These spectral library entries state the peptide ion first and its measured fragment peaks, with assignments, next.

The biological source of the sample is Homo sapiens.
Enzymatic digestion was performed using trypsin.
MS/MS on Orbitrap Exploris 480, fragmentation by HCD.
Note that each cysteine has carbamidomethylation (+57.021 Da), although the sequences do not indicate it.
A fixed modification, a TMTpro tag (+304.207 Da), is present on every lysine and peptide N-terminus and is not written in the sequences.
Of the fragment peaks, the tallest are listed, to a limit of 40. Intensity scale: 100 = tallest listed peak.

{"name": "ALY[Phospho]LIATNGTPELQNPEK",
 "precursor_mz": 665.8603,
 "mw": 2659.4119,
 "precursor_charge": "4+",
 "mass_to_charge": [101.0707, 120.0806, 136.0755, 181.0607, 199.1075, 216.0422, 227.1027, 242.1500, 273.1195, 305.2149, 307.0927, 330.2063, 339.2112, 340.1870, 357.2133, 366.6865, 376.2515, 423.2283, 451.3195, 468.2451, 479.7700, 489.3349, 562.3515, 565.2621, 580.3619, 582.2880, 629.8513, 641.5974, 651.3447, 677.4146, 732.3644, 791.4571, 806.4108, 817.4532, 845.4480, 902.4897, 919.5156, 930.5379, 958.5320, 1029.5695],
 "int": [18, 6, 5, 6, 14, 16, 30, 6, 8, 6, 5, 5, 41, 15, 5, 11, 15, 10, 44, 22, 5, 22, 6, 6, 28, 6, 7, 5, 10, 100, 73, 21, 5, 16, 92, 5, 7, 8, 27, 21],
 "assignment": ["imm Q", "", "imm Y", "", "internal-TP", "imm Y(ph)", "internal-PE", "internal-LQ", "internal-TNG", "cleaved tag", "", "y3-H2O++", "y3++", "internal-PEL", "", "", "b1", "", "y1", "internal-PELQ", "", "b2", "y2-H2O", "", "y2", "internal-PELQN", "y8++", "", "", "y3", "b3", "y4", "", "a4", "b4", "y5-NH3", "y5", "a5", "b5", "b6"]}
Confidence: 0.99

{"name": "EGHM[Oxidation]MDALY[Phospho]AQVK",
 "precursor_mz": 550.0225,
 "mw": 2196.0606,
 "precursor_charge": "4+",
 "mass_to_charge": [101.0705, 103.0385, 110.0708, 118.0647, 120.0803, 177.1116, 183.1122, 200.1023, 216.0415, 230.1697, 239.0946, 275.6972, 300.6741, 305.2140, 314.6717, 330.7212, 356.1900, 357.1198, 388.1892, 388.2867, 428.1570, 434.2561, 451.3187, 453.7095, 479.2238, 491.2768, 511.2228, 514.7421, 532.7436, 546.2393, 546.7411, 571.2848, 589.2858, 603.2832, 628.3358, 661.4183, 692.7978, 724.7966, 760.3156, 1021.4365],
 "int": [15, 3, 9, 3, 3, 12, 7, 6, 67, 5, 8, 3, 4, 9, 9, 3, 5, 3, 27, 3, 4, 4, 83, 6, 19, 4, 61, 24, 7, 3, 100, 5, 15, 33, 7, 13, 9, 25, 3, 3],
 "assignment": ["imm Q", "", "imm H", "", "", "", "", "internal-AQ", "imm Y(ph)", "", "", "y2++", "", "cleaved tag", "b3++", "", "", "internal-LY[Phospho]", "b4++", "", "internal-ALY[Phospho]", "b1", "y1", "b5++", "", "b2", "b6++", "", "", "", "b7++", "", "", "b8++", "b3", "y3-NH3", "", "b9++", "b10++", "b6"]}
Confidence: 0.95